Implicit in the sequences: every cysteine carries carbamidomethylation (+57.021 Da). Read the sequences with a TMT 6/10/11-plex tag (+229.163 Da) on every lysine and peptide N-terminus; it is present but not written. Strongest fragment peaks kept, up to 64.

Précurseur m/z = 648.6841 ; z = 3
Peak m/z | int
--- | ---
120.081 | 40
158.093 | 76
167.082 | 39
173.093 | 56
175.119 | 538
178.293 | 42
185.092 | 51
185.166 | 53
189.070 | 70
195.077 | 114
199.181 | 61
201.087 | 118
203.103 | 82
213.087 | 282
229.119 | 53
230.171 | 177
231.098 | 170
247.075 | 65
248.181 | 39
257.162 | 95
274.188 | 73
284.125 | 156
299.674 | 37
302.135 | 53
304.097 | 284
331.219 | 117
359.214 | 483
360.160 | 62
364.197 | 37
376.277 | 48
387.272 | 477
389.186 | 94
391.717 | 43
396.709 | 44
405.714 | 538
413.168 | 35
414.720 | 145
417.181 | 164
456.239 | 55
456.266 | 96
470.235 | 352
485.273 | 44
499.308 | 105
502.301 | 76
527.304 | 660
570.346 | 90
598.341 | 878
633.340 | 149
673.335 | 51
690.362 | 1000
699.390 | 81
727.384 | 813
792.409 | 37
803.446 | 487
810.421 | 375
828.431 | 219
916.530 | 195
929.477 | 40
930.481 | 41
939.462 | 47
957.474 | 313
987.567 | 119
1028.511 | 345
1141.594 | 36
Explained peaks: y1-NH3 at 158.093; internal-AE-CO at 173.093; y1 at 175.119; internal-GM at 189.070; internal-AE at 201.087; internal-ET-CO at 203.103; internal-ET-H2O at 213.087; internal-DL at 229.119; tag ion at 230.171; internal-ET at 231.098; internal-MD at 247.075; y2-NH3 at 257.162; y2 at 274.188; internal-AET-H2O at 284.125; internal-AET at 302.135; internal-GMD at 304.097; a1 at 331.219; b1 at 359.214; internal-MDL at 360.160; y3 at 387.272; internal-LGMD at 417.181; b2 at 456.266; y4-NH3 at 485.273; a3 at 499.308; y4 at 502.301; b3 at 527.304; a4 at 570.346; b4 at 598.341; y5 at 633.340; y6-NH3 at 673.335; y6 at 690.362; a5 at 699.390; b5 at 727.384; y7 at 803.446; b6-H2O at 810.421; b6 at 828.431; y8 at 916.530; a7 at 929.477; a7 M+1 at 930.481; b7-H2O at 939.462; b7 at 957.474; y9 at 987.567; b8 at 1028.511; b9 at 1141.594
Suggested sequence: EPAAETEALLGMDLVR
Posterior probability: 99%
PTMs: only the fixed ones
Molecular formula: C81[13C]4H143N20[15N]O28S
Precursor error: +3.5 ppm
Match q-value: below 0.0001
Order taken from the database: none

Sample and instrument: Species sampled: Mus musculus. Experimental condition: material: spinal cord, Triton X-100 insoluble fraction; extract: 0.5% Triton X-100 insoluble fraction. Peptides were generated by digestion with trypsin. Recorded on Orbitrap Fusion Lumos.